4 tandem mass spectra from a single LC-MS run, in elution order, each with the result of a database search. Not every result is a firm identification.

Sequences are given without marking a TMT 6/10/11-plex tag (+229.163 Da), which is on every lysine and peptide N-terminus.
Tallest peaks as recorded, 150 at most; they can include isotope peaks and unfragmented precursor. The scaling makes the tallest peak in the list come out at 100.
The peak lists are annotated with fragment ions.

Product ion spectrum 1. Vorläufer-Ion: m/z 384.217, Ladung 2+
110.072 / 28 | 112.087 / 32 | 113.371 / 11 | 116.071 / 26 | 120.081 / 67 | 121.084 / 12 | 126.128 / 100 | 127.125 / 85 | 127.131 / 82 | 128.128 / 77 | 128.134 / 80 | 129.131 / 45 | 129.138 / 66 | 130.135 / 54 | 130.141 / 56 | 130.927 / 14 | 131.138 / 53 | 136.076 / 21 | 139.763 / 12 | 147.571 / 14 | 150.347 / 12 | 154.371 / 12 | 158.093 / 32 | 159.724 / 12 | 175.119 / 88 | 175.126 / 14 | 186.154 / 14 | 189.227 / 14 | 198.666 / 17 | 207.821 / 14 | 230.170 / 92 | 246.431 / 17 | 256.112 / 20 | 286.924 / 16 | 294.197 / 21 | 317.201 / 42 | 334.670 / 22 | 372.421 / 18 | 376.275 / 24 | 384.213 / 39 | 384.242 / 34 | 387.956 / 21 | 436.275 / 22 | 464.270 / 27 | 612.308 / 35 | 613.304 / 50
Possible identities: unidentified

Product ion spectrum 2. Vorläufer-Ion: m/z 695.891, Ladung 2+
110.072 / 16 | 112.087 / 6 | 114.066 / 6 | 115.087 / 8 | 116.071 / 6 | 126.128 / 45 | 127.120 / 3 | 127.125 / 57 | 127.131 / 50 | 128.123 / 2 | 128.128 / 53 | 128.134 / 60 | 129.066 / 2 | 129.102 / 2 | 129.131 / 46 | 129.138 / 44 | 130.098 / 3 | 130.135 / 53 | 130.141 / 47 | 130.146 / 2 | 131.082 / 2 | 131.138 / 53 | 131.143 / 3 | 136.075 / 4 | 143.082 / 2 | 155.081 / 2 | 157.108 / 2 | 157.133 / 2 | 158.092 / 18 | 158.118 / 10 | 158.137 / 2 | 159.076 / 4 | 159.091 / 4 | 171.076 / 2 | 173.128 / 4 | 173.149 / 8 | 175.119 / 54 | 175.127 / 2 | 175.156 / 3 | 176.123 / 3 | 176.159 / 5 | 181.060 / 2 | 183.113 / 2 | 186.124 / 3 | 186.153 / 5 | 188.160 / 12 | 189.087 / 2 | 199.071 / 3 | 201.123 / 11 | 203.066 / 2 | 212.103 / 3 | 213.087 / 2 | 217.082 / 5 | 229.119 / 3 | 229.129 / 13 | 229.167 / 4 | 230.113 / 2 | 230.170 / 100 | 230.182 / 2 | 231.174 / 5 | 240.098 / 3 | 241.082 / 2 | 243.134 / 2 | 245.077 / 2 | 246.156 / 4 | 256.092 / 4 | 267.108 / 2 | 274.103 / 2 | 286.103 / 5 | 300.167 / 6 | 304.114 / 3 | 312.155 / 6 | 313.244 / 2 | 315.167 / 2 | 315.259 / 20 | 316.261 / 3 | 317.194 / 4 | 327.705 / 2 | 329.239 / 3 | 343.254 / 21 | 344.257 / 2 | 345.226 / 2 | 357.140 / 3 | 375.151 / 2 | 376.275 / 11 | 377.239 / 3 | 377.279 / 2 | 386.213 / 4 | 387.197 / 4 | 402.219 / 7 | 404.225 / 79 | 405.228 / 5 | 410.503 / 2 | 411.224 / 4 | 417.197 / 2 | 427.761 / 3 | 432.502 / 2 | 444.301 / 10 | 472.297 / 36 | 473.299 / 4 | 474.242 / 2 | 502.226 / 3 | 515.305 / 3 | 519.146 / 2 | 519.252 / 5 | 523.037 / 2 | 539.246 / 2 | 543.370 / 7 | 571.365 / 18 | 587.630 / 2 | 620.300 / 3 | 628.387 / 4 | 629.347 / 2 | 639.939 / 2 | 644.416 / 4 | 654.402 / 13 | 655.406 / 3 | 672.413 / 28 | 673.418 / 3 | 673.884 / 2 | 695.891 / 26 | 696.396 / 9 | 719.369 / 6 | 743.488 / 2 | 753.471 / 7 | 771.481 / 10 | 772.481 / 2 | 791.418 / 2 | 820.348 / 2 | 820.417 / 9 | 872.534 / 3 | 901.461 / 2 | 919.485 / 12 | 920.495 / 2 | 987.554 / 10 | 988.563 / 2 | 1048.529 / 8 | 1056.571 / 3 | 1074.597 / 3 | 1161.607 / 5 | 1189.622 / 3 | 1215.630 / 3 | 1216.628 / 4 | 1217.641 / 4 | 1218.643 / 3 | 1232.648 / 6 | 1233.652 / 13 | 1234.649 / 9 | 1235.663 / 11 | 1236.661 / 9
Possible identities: no confident match

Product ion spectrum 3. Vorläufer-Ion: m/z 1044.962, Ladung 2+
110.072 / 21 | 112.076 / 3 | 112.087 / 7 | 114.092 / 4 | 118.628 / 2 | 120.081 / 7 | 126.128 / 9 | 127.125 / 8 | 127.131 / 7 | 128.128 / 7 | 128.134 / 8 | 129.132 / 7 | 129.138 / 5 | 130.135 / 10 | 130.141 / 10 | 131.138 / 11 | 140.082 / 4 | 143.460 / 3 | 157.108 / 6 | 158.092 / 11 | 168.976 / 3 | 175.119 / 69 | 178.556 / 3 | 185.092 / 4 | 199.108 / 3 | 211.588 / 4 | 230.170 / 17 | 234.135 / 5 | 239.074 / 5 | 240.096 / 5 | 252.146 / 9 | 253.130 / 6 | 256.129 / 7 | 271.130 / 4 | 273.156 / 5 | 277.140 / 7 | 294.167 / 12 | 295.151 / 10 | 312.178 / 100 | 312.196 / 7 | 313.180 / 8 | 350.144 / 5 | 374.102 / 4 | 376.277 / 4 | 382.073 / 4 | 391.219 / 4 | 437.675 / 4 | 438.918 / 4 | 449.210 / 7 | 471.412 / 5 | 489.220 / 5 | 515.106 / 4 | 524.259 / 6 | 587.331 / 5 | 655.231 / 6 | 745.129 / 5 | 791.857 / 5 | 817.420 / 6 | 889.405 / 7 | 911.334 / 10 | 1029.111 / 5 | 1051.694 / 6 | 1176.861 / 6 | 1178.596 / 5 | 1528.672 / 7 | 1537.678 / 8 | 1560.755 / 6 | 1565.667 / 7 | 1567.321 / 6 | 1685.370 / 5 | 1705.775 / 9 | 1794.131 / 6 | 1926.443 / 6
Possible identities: unknown

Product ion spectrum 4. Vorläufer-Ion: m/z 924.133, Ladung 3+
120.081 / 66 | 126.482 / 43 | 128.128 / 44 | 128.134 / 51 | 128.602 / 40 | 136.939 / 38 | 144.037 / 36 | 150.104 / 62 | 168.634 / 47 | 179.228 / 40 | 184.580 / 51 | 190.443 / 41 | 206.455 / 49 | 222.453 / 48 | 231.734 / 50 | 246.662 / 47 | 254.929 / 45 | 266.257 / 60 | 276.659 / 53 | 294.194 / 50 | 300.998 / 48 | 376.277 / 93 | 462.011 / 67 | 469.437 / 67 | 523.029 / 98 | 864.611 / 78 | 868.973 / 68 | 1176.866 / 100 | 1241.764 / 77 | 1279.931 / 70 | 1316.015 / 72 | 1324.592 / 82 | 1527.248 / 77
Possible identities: no confident match

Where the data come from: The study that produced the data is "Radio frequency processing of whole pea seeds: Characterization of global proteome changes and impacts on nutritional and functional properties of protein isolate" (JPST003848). Material from Lathyrus oleraceus subsp. oleraceus was analysed. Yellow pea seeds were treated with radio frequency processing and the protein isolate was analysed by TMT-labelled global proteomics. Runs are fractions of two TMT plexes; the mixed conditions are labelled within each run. The sample: material: seed protein isolate. The sample was digested using trypsin. Peptides were fragmented with HCD and the spectra were recorded on Q Exactive.